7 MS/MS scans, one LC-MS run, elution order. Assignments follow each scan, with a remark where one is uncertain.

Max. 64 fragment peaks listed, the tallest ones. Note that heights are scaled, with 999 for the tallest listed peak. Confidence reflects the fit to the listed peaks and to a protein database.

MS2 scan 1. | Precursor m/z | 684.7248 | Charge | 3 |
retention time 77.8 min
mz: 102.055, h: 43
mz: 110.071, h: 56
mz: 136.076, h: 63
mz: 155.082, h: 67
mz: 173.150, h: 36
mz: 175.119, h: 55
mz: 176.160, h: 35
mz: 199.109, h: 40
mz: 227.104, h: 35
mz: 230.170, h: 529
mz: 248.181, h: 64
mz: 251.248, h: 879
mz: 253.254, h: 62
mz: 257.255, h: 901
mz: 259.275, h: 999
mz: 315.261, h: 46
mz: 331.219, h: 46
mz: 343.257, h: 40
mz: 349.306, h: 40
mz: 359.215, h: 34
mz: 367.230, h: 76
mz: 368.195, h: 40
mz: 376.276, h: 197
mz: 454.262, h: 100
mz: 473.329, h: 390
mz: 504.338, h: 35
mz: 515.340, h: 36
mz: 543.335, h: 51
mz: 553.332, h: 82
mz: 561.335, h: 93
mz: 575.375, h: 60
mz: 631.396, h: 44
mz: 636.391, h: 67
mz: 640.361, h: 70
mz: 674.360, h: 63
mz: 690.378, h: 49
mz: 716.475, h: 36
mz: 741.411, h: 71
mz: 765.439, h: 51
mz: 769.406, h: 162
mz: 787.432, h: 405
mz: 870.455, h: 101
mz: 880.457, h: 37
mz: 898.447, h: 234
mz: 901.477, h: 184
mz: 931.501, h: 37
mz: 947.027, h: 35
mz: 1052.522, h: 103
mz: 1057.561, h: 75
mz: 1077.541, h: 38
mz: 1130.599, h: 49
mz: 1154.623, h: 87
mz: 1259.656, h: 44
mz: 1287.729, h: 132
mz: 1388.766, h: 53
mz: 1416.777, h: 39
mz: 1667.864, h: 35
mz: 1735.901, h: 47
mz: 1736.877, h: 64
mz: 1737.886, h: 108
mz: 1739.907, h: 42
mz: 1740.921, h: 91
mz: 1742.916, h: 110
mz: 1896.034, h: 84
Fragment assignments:
| m/z | ion |
|---|---|
| 102.055 | E immonium |
| 136.076 | Y immonium |
| 230.170 | tag ion |
| 331.219 | a1 |
| 359.215 | b1 |
| 376.276 | y1 |
| 473.329 | y2 |
| 636.391 | y3 |
| 716.475 | b2 |
| 765.439 | y4 |
| 880.457 | y5 |
| 1077.541 | y7-18 |
| 1287.729 | b7 |
| 1416.777 | b8 |
Top candidate: (+229.16)-EK(+229.16)LQSQDEYPK(+229.16)
Match confidence: good
Probably mixed in: (+229.16)-HSVSEEPGVNPETIATR (3+), giving y1 175.119, b2 454.262, b3 553.332, y5 561.335, b4 640.361, y6 690.378, b5 769.406, y7 787.432, b6 898.447, y8 901.477, b8 1052.522, y10 1057.561, y11 1154.623

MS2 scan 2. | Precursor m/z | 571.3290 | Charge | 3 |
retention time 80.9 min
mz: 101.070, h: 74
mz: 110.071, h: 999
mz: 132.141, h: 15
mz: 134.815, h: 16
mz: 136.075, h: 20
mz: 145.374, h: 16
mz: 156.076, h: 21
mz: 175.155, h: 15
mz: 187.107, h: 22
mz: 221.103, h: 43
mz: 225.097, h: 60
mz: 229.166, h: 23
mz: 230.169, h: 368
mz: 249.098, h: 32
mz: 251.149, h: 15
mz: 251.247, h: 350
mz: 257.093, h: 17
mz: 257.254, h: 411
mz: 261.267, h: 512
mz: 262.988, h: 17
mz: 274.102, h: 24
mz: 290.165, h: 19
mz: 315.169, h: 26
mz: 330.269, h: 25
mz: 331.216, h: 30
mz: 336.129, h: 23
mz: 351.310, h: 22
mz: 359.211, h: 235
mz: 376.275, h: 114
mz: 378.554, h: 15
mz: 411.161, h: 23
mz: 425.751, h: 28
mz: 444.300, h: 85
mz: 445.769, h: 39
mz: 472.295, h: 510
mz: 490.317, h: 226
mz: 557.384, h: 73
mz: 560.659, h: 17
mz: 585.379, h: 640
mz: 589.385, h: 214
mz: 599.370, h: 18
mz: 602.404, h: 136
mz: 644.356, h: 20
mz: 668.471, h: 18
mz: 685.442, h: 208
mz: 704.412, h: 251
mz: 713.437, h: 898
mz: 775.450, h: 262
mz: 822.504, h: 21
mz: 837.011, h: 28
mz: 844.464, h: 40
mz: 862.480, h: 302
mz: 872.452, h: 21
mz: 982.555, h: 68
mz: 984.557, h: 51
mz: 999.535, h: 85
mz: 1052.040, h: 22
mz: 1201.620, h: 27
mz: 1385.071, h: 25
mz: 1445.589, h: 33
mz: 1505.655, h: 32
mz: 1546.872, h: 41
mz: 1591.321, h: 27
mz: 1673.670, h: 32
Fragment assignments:
| m/z | ion |
|---|---|
| 101.070 | Q immonium |
| 110.071 | H immonium |
| 225.097 | int. HS |
| 230.169 | tag ion |
| 274.102 | int. SAD |
| 331.216 | a1 |
| 359.211 | b1 |
| 376.275 | y1 |
| 411.161 | int. HSAD |
| 425.751 | b5^2 |
| 444.300 | a2 |
| 472.295 | b2 |
| 490.317 | y2 |
| 557.384 | a3 |
| 585.379 | b3 |
| 589.385 | y3 |
| 685.442 | a4 |
| 704.412 | y4 |
| 713.437 | b4 |
| 775.450 | y5 |
| 844.464 | y6-18 |
| 862.480 | y6 |
| 999.535 | y7 |
Top candidate: (+229.16)-ELIQHSADVNK(+229.16)
Match confidence: tentative
Not ruled out: (+229.16)-ELLQHSADVNK(+229.16) (tentative)
Mass alone cannot separate the I and L versions.

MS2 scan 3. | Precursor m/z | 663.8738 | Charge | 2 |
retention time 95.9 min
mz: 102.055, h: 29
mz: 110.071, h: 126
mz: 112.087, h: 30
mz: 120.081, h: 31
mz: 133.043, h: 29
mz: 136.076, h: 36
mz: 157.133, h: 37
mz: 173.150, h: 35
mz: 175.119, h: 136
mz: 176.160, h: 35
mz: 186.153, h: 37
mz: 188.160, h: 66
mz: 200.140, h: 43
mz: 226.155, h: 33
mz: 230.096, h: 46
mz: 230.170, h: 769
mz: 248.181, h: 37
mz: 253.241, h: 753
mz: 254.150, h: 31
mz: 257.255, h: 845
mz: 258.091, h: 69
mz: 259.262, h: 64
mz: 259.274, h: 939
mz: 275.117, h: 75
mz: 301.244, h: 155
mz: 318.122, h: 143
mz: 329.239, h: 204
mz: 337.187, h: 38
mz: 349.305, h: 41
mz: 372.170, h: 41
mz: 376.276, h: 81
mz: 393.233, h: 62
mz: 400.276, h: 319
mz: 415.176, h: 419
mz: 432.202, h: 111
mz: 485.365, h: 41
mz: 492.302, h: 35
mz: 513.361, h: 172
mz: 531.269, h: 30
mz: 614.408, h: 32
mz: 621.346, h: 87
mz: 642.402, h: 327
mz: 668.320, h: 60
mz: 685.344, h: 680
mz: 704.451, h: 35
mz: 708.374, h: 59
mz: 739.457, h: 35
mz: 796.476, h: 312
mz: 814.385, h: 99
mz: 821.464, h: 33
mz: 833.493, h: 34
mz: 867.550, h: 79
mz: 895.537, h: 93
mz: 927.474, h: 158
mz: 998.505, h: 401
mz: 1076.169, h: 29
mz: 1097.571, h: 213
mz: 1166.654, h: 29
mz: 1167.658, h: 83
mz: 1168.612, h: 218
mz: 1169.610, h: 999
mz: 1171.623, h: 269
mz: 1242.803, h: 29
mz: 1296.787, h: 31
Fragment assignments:
| m/z | ion |
|---|---|
| 102.055 | E immonium |
| 112.087 | R-17 immonium |
| 133.043 | C(cam) immonium |
| 175.119 | y1 |
| 230.170 | tag ion |
| 254.150 | int. PGV |
| 301.244 | a1 |
| 318.122 | y2-17 |
| 329.239 | b1 |
| 400.276 | b2 |
| 415.176 | y3-17 |
| 432.202 | y3 |
| 485.365 | a3 |
| 513.361 | b3 |
| 531.269 | y4 |
| 614.408 | a4 |
| 642.402 | b4 |
| 668.320 | y6-17 |
| 685.344 | y6 |
| 739.457 | b5 |
| 796.476 | b6 |
| 814.385 | y7 |
| 867.550 | a7 |
| 895.537 | b7 |
| 927.474 | y8 |
| 998.505 | y9 |
Top candidate: (+229.16)-VAIEPGVPC(+57.02)R
Match confidence: firm

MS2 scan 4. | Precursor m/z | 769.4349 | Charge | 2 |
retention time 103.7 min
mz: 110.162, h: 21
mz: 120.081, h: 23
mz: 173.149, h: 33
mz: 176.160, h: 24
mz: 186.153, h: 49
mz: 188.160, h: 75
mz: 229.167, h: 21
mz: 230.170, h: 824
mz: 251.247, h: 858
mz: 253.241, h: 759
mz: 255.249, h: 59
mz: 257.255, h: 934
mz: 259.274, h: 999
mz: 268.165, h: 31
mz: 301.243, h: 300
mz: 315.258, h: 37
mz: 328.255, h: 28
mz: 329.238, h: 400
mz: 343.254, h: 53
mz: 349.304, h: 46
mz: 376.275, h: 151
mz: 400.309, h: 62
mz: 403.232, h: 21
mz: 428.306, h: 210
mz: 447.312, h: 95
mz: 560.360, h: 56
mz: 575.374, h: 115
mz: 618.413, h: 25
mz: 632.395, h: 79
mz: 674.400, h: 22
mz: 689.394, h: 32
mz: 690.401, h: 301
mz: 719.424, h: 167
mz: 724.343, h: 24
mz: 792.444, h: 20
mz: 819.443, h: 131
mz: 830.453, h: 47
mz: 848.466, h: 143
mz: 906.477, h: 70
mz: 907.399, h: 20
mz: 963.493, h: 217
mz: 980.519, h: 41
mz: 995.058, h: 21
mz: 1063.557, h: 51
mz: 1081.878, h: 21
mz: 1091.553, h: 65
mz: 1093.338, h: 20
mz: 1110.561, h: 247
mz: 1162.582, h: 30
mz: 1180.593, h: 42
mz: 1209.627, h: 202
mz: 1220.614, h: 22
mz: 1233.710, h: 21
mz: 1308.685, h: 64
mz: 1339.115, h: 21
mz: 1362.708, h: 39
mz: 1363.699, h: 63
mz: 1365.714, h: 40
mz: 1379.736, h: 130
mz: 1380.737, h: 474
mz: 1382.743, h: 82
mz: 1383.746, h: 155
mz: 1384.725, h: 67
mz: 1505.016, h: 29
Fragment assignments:
| m/z | ion |
|---|---|
| 120.081 | F immonium |
| 230.170 | tag ion |
| 301.243 | a1 |
| 329.238 | b1 |
| 376.275 | y1 |
| 400.309 | a2 |
| 428.306 | b2 |
| 447.312 | y2 |
| 575.374 | b3 |
| 632.395 | y4 |
| 690.401 | b4 |
| 719.424 | y5 |
| 819.443 | b5 |
| 830.453 | y6-18 |
| 848.466 | y6 |
| 906.477 | b6 |
| 963.493 | b7 |
| 1063.557 | a8 |
| 1091.553 | b8 |
| 1110.561 | y8 |
| 1162.582 | b9 |
| 1209.627 | y9 |
Top candidate: (+229.16)-VVFDESGQAK(+229.16)
Match confidence: firm

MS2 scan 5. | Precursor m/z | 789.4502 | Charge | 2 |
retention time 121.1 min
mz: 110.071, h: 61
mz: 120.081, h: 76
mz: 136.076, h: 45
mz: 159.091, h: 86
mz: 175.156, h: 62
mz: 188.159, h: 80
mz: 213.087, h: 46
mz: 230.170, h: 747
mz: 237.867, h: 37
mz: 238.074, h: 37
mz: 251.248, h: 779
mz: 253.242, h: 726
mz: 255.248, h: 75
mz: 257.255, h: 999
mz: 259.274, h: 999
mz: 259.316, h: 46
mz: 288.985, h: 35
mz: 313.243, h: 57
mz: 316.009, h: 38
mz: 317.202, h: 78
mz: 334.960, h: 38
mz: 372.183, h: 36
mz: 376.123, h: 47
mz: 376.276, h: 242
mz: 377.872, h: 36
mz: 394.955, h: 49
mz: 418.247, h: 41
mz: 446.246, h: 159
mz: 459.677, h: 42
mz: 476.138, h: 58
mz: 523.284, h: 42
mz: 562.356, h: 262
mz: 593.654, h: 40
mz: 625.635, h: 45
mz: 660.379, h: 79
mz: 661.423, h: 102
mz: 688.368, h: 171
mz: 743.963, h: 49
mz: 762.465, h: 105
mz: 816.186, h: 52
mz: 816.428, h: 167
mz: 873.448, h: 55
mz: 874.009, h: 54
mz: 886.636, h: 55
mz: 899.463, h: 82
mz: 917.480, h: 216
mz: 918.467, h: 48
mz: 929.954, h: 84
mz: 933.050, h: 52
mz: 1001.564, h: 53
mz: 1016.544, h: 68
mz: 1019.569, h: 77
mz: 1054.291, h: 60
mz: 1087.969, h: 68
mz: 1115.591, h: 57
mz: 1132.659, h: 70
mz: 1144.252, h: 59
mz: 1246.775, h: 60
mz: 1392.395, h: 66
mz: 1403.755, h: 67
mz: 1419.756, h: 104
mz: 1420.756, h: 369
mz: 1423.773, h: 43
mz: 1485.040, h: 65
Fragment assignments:
| m/z | ion |
|---|---|
| 159.091 | W immonium |
| 230.170 | tag ion |
| 317.202 | b1 |
| 376.276 | y1 |
| 418.247 | a2 |
| 446.246 | b2 |
| 562.356 | y2 |
| 660.379 | a4 |
| 661.423 | y3 |
| 688.368 | b4 |
| 762.465 | y4 |
| 816.428 | b5 |
| 899.463 | b6-18 |
| 917.480 | b6 |
| 1001.564 | y6-18 |
| 1016.544 | b7 |
| 1019.569 | y6 |
| 1132.659 | y7 |
Top candidate: (+229.16)-SEIEQTVWK(+229.16)
Match confidence: firm

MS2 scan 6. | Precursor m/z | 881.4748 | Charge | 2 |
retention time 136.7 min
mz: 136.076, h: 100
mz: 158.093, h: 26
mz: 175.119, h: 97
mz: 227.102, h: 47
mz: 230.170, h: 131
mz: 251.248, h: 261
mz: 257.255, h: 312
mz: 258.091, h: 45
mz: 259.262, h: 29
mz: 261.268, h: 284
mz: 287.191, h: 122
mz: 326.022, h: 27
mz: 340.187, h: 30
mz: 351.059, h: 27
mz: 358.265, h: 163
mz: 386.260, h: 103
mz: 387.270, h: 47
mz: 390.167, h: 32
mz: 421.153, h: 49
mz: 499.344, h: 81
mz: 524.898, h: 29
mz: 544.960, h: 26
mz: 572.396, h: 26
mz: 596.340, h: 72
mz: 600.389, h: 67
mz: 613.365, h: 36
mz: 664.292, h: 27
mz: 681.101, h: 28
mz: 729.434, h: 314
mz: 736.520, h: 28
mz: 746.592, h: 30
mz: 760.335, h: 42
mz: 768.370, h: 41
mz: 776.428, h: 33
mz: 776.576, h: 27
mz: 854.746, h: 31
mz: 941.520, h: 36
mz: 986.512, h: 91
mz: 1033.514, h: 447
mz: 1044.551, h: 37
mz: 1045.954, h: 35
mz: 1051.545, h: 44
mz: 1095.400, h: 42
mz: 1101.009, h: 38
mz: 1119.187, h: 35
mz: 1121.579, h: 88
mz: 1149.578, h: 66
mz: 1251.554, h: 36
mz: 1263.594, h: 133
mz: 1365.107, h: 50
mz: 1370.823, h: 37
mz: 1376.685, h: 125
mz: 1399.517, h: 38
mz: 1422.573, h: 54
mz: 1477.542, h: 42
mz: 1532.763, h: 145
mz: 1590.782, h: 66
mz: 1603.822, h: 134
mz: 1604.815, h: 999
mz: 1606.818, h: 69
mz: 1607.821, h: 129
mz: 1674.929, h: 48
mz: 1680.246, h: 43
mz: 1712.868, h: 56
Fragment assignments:
| m/z | ion |
|---|---|
| 136.076 | Y immonium |
| 158.093 | y1-17 |
| 175.119 | y1 |
| 230.170 | tag ion |
| 287.191 | b1 |
| 340.187 | int. PEI |
| 358.265 | a2 |
| 386.260 | b2 |
| 387.270 | y3 |
| 390.167 | int. YPE |
| 421.153 | int. PC(+57.02)Y |
| 499.344 | b3 |
| 572.396 | a4 |
| 596.340 | y5-17 |
| 600.389 | b4 |
| 613.365 | y5 |
| 729.434 | b5 |
| 760.335 | int. PC(+57.02)YPEI |
| 776.428 | y6 |
| 986.512 | b7 |
| 1033.514 | y8 |
| 1121.579 | a8 |
| 1149.578 | b8 |
| 1263.594 | y10 |
| 1376.685 | y11 |
Top candidate: (+229.16)-GVLTEPC(+57.02)YPEIVR
Match confidence: firm

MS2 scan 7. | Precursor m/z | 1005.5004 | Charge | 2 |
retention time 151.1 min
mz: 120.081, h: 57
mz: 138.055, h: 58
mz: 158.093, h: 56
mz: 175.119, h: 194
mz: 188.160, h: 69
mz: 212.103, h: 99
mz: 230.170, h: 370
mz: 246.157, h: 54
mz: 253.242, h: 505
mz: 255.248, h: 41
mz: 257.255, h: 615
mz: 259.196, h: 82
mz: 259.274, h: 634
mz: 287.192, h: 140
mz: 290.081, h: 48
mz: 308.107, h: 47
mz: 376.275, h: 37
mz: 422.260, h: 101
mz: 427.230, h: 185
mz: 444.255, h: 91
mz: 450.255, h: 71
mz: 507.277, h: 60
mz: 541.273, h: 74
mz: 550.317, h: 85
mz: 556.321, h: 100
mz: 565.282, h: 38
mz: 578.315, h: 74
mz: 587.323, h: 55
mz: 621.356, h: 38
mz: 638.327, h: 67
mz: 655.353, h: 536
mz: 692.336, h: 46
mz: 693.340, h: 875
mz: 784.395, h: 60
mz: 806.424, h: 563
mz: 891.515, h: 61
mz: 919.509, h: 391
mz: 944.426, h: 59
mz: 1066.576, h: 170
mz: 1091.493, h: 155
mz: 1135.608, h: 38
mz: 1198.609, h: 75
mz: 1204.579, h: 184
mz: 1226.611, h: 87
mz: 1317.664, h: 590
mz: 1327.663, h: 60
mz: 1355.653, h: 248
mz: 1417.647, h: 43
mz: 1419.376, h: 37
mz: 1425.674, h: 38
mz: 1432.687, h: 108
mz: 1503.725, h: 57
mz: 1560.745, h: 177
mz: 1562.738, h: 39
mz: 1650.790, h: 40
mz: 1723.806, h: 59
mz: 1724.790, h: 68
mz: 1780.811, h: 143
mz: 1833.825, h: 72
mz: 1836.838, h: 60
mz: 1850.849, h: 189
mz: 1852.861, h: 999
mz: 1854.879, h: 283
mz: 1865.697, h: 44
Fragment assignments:
| m/z | ion |
|---|---|
| 120.081 | F immonium |
| 158.093 | y1-17 |
| 175.119 | y1 |
| 212.103 | int. PN |
| 230.170 | tag ion |
| 246.157 | y2 |
| 259.196 | a1 |
| 287.192 | b1 |
| 290.081 | int. C(+57.02)E |
| 308.107 | int. FC(+57.02) |
| 422.260 | a2 |
| 427.230 | y4-17 |
| 444.255 | y4 |
| 450.255 | b2 |
| 507.277 | b3 |
| 541.273 | y5-17 |
| 550.317 | a4 |
| 578.315 | b4 |
| 638.327 | y6-17 |
| 655.353 | y6 |
| 693.340 | b5 |
| 784.395 | y7 |
| 806.424 | b6 |
| 891.515 | a7 |
| 919.509 | b7 |
| 944.426 | y8 |
| 1066.576 | b8 |
| 1091.493 | y9 |
| 1198.609 | a9 |
| 1204.579 | y10 |
| 1226.611 | b9 |
| 1317.664 | y11 |
| 1327.663 | a10 |
| 1355.653 | b10 |
| 1432.687 | y12 |
| 1503.725 | y13 |
| 1560.745 | y14 |
| 1723.806 | y15 |
Top candidate: (+229.16)-GYGADLIFC(+57.02)EPNPTAR
Match confidence: firm

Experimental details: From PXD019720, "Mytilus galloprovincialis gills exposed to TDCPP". Biological source: Mytilus galloprovincialis. Sample conditions: run type: fraction series; material: gills; mixed conditions: control, solvent control (acetone) and TDCPP 10 µg/L at 7 and 28 days; extract: high pH reversed-phase peptide fraction; fraction: fraction 4. Proteins were subjected to digestion with trypsin. The measurements were made on LTQ Orbitrap Elite.